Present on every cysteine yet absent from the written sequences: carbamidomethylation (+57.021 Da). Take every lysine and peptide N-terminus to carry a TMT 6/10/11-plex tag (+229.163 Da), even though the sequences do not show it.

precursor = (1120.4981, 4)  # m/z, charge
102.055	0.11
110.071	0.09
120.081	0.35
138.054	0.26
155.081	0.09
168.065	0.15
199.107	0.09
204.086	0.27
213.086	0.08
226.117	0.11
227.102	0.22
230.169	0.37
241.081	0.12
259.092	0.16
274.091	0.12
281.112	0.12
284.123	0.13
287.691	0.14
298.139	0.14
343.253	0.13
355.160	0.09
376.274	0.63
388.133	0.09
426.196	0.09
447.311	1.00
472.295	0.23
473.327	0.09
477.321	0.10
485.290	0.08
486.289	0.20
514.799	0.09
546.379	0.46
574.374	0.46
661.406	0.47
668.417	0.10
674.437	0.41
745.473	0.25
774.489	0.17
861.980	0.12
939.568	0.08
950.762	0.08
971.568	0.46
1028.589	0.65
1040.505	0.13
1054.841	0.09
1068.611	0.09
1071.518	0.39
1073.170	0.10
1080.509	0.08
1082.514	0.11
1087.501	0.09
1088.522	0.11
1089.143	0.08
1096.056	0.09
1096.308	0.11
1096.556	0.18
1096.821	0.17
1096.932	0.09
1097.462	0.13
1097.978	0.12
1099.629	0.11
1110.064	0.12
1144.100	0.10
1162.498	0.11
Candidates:
1) IEPVSLAEFHM[Oxidation]DS[Phospho]DT[Phospho]DVEEEELETDNAGPEAQVAK | 0.55
2) IEPVSLAEFHM[Oxidation]DS[Phospho]DTDVEEEELET[Phospho]DNAGPEAQVAK | 0.20
3) IEPVSLAEFHM[Oxidation]DSDT[Phospho]DVEEEELET[Phospho]DNAGPEAQVAK | 0.10
Protein match: Mediator of DNA damage checkpoint protein 1 (mdc1, A0A8N7T6W3) | Location: 333-367 | Organism: Danio rerio | Precursor neutral mass: 4477.963 Da
Marked peaks, taking the likeliest candidate: Imm-E = 102.06, Imm-H = 110.07, Imm-F = 120.08, GP internal = 155.08, EP-CO internal = 199.11, AGP internal = 226.12, EP internal = 227.10, whole tag = 230.17, EE-H2O internal = 241.08, EE internal = 259.09, GPE internal = 284.12, PEA internal = 298.14, b1 = 343.25, AGPE internal = 355.16, y1 = 376.27, EEE internal = 388.13, PEAQ internal = 426.20, y2 = 447.31, b2 = 472.30, y7^2 = 486.29, y8^2 = 514.80, y3 = 546.38, b4 = 668.42, y4 = 674.44, y5 = 745.47, b7 = 939.57, y7 = 971.57, y8 = 1028.59, b8 = 1068.61, b16^2 = 1096.93, y9 = 1099.63

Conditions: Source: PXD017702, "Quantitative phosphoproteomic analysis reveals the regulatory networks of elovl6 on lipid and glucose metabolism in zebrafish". Origin (species): Danio rerio. The study asks how loss of the fatty acid elongase elovl6 rewires lipid and glucose metabolism in zebrafish liver. Livers of wild-type and elovl6 knockout fish (three fish pooled per sample, three samples per genotype) were analysed by transcriptomics, TMT proteomics and TMT phosphoproteomics. These runs are high-pH fractions of one TMT-labelled, phosphopeptide-enriched pool holding both genotypes. Liver lysis in 8 M urea, trypsin digestion, TMT labelling and pooling, high-pH reverse-phase fractionation into 6 fractions, IMAC phosphopeptide enrichment; nanoLC (EASY-nLC 1000) Q Exactive Plus DDA, HCD. Sample details: material: liver; extract: IMAC phosphopeptide enrichment; tmt mix: wild type and elovl6 knockout livers. Protein cleavage by trypsin. Fragmentation was carried out by HCD, with Q Exactive Plus as the instrument.